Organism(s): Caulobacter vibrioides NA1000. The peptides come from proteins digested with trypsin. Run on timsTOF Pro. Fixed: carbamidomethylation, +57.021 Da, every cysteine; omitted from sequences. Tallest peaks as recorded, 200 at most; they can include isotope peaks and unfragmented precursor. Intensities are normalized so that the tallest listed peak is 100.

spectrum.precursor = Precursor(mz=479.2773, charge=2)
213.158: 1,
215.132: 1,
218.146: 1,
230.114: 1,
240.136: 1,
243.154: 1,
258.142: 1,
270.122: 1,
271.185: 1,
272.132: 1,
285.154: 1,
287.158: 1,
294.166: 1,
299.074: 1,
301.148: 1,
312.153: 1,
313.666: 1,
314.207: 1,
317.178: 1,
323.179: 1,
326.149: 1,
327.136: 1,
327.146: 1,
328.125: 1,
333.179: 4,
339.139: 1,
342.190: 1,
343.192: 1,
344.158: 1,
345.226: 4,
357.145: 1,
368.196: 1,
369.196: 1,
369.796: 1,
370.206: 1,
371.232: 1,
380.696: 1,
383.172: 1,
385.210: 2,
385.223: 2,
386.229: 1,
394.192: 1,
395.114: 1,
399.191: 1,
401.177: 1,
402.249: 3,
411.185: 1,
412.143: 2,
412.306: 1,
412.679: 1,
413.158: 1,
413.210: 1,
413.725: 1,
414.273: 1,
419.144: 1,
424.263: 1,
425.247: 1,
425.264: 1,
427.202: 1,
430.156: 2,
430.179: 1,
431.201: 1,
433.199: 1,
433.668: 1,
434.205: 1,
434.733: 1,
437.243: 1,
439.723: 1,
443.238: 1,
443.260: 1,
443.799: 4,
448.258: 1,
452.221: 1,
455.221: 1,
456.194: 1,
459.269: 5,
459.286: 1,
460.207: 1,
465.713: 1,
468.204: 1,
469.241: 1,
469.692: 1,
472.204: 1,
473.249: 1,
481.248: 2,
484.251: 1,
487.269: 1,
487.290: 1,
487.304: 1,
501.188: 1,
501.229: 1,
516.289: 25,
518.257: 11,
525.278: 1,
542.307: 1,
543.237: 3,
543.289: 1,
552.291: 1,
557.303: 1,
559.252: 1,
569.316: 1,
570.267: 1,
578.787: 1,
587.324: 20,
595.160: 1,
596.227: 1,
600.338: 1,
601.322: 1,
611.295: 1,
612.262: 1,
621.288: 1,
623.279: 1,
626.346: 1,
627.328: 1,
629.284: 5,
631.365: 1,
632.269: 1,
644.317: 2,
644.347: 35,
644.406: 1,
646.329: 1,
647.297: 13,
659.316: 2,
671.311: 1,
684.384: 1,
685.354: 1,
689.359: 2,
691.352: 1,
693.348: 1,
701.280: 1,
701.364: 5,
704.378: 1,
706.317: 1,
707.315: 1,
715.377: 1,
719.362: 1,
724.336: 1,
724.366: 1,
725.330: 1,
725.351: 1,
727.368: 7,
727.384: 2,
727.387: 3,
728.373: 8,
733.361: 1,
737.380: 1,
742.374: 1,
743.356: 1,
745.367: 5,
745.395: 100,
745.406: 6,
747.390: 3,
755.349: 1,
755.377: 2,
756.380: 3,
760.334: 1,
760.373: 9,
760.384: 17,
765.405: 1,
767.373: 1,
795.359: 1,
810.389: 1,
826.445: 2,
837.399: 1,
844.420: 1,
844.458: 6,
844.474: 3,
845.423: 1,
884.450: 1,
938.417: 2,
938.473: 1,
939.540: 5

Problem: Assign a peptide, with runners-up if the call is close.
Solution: IVTGAGGGLGR
Reliability: 0.99

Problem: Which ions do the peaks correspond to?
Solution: 745.395 [y9+], 644.347 [y8+], 516.289 [y6+], 587.324 [y7+], 728.373 [y9-NH3+], 844.458 [y10+], 459.269 [y5+], 345.226 [y3+], 402.249 [y4+], 385.223 [y4-NH3+], 727.384 [y9-H2O+], 826.445 [y10-H2O+], 314.207 [b3+], 413.725 [y10-H2O++], 424.263 [b5-H2O+], 294.166 [y7++], 230.114 [internal TGA], 386.229 [y4-NH3+ isotope], 285.154 [internal GGGL], 627.328 [y8-NH3+], 213.158 [b2+], 371.232 [b4+], 425.264 [b5-H2O+ isotope]

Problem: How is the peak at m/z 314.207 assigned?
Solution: The peak at m/z 314.207 is the ion b3+, which here means the first 3 residues (IVT), charge 1+.